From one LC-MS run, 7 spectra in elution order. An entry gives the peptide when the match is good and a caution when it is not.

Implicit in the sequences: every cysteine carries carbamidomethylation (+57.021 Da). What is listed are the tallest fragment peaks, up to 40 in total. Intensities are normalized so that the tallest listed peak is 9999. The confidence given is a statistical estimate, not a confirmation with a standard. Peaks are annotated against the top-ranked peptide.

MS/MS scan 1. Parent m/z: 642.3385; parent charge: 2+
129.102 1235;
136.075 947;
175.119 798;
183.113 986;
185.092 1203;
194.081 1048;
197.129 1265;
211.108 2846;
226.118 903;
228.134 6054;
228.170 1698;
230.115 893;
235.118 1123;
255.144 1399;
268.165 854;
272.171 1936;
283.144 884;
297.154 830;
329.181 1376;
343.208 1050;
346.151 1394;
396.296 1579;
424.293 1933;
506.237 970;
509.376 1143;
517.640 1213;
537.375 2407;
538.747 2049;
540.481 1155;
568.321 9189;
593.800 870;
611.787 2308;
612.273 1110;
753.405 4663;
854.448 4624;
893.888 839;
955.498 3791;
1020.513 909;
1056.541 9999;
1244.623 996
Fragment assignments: 175.119 y1 +R | 272.171 y2 +P | 343.208 y3 +A | 568.321 y6 +PGA | 753.405 y8 +GQ | 854.448 y9 +T | 955.498 y10 +T | 1056.541 y11 +T | 228.134 b2 +VQ | 329.181 b3 +T | 255.144 y2-NH3 | 211.108 b2-NH3 | 226.118 internal-QP | 230.115 internal-QT | 297.154 internal-PGAA
Best candidate: VQTTTGQPGAAPR - 99%
Modifications: none | Theoretical neutral mass: 1282.6630 Da | Intensity explained: 61% | Protein match: SusC/RagA family TonB-linked outer membrane protein (GCM10007049_33560, A0A918UVQ2)

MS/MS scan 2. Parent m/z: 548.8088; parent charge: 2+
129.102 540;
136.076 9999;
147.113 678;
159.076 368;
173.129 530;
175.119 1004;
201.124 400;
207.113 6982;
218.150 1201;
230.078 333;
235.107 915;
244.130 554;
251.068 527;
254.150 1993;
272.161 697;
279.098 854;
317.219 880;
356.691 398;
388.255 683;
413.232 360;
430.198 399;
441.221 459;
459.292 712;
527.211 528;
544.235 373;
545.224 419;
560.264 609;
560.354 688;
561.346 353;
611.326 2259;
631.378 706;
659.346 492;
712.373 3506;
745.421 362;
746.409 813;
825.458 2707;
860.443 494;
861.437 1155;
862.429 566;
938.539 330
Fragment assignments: 175.119 y1 +R | 441.221 y3 +HE | 611.326 y5 +GL | 712.373 y6 +T | 356.691 y6 2+ | 825.458 y7 +L | 413.232 y7 2+ | 938.539 y8 +I | 159.076 b2 +AS | 272.161 b3 +I | 254.150 b3-H2O
Best candidate: ASILTGLHER - 95%
Modifications: none | Theoretical neutral mass: 1095.6037 Da | Intensity explained: 29% | Protein match: alpha-L-rhamnosidase (GCM10007049_17510, A0A918PWG8)

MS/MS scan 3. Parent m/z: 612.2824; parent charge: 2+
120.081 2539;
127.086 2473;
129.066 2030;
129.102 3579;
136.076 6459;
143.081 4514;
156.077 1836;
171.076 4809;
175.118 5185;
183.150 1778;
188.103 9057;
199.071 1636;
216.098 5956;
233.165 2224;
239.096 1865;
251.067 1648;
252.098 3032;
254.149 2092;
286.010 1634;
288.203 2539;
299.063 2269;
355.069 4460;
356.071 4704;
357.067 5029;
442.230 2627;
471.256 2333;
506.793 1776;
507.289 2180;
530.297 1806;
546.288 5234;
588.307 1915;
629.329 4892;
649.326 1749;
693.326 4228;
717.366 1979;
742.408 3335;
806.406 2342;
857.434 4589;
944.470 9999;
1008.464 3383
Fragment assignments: 175.118 y1 +R | 288.203 y2 +L | 546.288 y4 +EE | 693.326 y5 +M[+15.9949] | 806.406 y6 +I | 1008.464 y8 +SD | 216.098 b2 +NT | 742.408 y6-CH4SO | 857.434 y7-CH4SO | 944.470 y8-CH4SO | 199.071 b2-NH3 | 188.103 a2
Best candidate: NTSDIM[+15.9949]EELR - 95%
Modifications: oxidation on M6 | Theoretical neutral mass: 1222.5500 Da | Intensity explained: 42% | Protein match: Copper transporter (GCM10007049_33730, A0A918UVQ5)

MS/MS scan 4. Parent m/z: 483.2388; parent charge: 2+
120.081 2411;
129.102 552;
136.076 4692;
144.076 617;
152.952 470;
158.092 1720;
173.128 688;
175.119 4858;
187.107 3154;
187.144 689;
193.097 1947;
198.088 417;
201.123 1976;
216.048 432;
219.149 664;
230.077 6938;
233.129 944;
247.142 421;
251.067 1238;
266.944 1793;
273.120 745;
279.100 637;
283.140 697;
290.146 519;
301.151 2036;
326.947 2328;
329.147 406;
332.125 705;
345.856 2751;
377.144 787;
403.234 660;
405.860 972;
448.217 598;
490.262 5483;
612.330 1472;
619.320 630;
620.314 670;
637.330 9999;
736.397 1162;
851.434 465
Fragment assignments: 175.119 y1 +R | 290.146 y2 +D | 403.234 y3 +L | 490.262 y4 +S | 637.330 y5 +F | 736.397 y6 +V | 851.434 y7 +D | 230.077 b3 +GGD | 329.147 b4 +V | 158.092 y1-NH3 | 273.120 y2-NH3 | 619.320 y5-H2O | 620.314 y5-NH3 | 301.151 a4 | 173.128 internal-SL-CO | 201.123 internal-SL | 219.149 internal-VF-CO | 247.142 internal-VF | 120.081 imm(F)
Best candidate: GGDVFSLDR - 99%
Modifications: none | Theoretical neutral mass: 964.4614 Da | Intensity explained: 60% | Protein match: SusC/RagA family TonB-linked outer membrane protein (GCM10007049_13610, A0A918PT82)

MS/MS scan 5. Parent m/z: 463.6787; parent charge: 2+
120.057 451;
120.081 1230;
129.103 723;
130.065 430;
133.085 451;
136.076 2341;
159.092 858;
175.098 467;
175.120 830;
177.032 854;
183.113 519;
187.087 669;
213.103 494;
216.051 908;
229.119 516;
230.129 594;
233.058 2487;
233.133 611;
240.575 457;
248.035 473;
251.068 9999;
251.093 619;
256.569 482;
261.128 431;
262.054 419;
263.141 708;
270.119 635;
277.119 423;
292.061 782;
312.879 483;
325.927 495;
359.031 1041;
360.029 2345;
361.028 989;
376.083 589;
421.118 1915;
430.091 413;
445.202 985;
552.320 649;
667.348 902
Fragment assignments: none made
Best candidate: not identified

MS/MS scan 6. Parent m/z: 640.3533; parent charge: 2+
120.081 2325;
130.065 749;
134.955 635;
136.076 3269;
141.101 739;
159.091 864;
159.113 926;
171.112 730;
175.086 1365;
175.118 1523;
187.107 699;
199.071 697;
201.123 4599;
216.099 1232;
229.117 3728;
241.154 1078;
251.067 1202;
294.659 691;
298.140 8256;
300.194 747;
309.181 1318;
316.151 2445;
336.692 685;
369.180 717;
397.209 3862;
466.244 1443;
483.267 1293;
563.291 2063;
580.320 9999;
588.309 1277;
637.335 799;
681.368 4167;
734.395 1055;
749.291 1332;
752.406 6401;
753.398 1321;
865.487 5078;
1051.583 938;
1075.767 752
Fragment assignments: 175.118 y1 +R | 483.267 y4 +PPN | 580.320 y5 +P | 681.368 y6 +T | 752.406 y7 +A | 865.487 y8 +I | 1051.583 y10 +SV | 229.117 b2 +DL | 316.151 b3 +S | 466.244 y4-NH3 | 563.291 y5-NH3 | 734.395 y7-H2O | 298.140 b3-H2O | 397.209 b4-H2O | 201.123 a2 | 159.113 internal-SV-CO | 187.107 internal-SV | 300.194 internal-LSV
Best candidate: DLSVIATPPPNR - 99%
Modifications: none | Theoretical neutral mass: 1278.6932 Da | Intensity explained: 71%

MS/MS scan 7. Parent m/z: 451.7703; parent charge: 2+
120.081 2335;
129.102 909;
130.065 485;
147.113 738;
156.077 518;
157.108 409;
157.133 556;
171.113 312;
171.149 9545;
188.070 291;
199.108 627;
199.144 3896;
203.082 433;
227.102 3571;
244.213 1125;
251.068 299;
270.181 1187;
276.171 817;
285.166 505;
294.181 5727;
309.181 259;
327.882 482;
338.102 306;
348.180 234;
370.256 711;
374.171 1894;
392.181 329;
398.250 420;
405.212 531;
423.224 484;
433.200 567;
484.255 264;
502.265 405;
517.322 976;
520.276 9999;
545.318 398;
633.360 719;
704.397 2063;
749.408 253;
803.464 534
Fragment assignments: 147.113 y1 +K | 294.181 y2 +F | 423.224 y3 +E | 520.276 y4 +P | 633.360 y5 +I | 704.397 y6 +A | 803.464 y7 +V | 199.144 b2 +VV | 270.181 b3 +A | 129.102 y1-H2O | 276.171 y2-H2O | 405.212 y3-H2O | 502.265 y4-H2O | 171.149 a2 | 171.113 internal-VA | 199.108 internal-PE-CO | 227.102 internal-PE | 374.171 internal-PEF | 120.081 imm(F)
Best candidate: VVAIPEFK - 99%
Modifications: none | Theoretical neutral mass: 901.5273 Da | Intensity explained: 82% | Protein match: Sensory/regulatory protein RpfC (GCM10007049_01940, A0A918UJ71)

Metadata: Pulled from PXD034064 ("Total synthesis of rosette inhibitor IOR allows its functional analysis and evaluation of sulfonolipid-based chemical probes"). Proteins were subjected to digestion with trypsin.